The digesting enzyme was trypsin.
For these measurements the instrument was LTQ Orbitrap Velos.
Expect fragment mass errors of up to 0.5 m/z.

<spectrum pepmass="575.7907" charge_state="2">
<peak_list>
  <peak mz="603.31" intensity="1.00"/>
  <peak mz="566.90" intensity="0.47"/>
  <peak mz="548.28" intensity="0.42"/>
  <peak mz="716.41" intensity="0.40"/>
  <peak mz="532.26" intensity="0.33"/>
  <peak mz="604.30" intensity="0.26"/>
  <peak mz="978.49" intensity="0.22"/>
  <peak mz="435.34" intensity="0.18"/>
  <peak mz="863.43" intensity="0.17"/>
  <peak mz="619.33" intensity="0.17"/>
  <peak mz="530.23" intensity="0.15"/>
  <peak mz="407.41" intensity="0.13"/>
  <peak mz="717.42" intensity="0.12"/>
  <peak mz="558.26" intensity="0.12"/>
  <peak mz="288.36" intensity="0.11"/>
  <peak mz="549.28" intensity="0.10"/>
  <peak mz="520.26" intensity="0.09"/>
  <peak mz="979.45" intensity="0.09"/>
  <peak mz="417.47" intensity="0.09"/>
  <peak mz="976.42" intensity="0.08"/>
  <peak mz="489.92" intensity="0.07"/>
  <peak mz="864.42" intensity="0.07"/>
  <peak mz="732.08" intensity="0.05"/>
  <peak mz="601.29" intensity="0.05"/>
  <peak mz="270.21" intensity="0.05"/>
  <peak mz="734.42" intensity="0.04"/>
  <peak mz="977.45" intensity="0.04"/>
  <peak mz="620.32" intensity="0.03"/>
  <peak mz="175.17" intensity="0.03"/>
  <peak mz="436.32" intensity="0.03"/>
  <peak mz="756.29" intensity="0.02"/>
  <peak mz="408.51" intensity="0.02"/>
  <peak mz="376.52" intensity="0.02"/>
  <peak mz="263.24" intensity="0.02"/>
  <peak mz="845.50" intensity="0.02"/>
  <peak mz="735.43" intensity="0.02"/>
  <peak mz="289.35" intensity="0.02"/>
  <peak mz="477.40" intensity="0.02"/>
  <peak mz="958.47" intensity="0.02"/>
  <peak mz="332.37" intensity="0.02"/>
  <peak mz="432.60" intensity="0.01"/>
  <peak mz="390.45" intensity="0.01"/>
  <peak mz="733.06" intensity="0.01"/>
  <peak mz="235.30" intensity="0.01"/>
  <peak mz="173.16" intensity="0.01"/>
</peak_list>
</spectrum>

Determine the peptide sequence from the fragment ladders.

Since the precursor at m/z 575.7907 has charge 2+, its neutral mass is 1149.567 Da.

Here is the y series, read from the C-terminus and starting from water plus a proton (19.018):
y1 175.17: +156.15 = R
y2 288.36: +113.19 = L/I
y4 532.26: +243.90 = perhaps D + E, or F + P, or L/I + M, or M(+15.99) + P (order unknown)
y5 603.31: +71.05 = A
y6 716.41: +113.10 = L/I
y8 978.49: +262.08 = perhaps D + F, or D + M(+15.99), or M + M, or V + Y (order unknown)
From the final y ion to the whole peptide (MH+): 172.08 = perhaps A + T, or D + G (order unknown)

From a start of one proton (1.007), the b ions read from the N-terminal end:
b(n) 435.34: +434.33 = a gap (residues unknown)
b(n) 548.28: +112.94 = L/I
b(n) 619.33: +71.05 = A
b(n) 734.42: +115.09 = D
b(n) 976.42: +242.00 = perhaps E + L/I, or K/Q + N (order unknown)
Interval from the last b ion to the full peptide (MH+ less H2O): 156.14 = R

Between the cleavages of b 734.42 and y 288.36, by the precursor mass: 128.80 = E

What the steps support is [172.08][262.08]LADELR; they leave the rest open. Mass does not tell L from I, so L stands for either.

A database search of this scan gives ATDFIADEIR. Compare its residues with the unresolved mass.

- AT: calculated 172.085, observed 172.08
- DF: calculated 262.095, observed 262.08
Peptide mass: 1149.567 Da (calculated).

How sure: 99%
Annotated peaks: y1 = 175.17, y2 = 288.36, b4 = 435.34, b4 M+1 = 436.32, y8²⁺ = 489.92, a5 = 520.26, b5-H2O = 530.23, y4 = 532.26, b5 = 548.28, b5 M+1 = 549.28, parent-H2O²⁺ = 566.90, b6-H2O = 601.29, y5 = 603.31, y5 M+1 = 604.30, b6 = 619.33, b6 M+1 = 620.32, y6 = 716.41, y6 M+1 = 717.42, b7 = 734.42, b7 M+1 = 735.43, y7 or b8 = 863.43, b9-H2O = 958.47, b9 = 976.42, b9 M+1 = 977.45, y8 = 978.49, y8 M+1 = 979.45